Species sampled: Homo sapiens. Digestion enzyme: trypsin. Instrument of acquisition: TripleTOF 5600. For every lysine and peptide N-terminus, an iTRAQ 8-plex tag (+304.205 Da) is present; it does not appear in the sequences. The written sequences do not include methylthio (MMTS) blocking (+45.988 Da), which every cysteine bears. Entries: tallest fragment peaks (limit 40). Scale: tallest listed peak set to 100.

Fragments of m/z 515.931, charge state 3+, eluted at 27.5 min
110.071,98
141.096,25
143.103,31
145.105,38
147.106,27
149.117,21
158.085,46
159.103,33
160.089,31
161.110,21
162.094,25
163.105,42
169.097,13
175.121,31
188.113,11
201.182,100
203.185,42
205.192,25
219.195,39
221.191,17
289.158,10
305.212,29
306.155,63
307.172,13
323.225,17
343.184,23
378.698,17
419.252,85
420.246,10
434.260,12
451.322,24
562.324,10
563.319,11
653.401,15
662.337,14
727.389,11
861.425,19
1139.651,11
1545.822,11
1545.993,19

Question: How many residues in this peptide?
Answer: Number of residues: 10.

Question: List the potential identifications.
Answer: NHEAQIQDMR 98%

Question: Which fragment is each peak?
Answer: 110.071 immonium H, 175.121 y1, 305.212 whole tag, 306.155 y2, 343.184 b3(2+), 378.698 b4(2+), 419.252 b1, 662.337 y5, 861.425 y7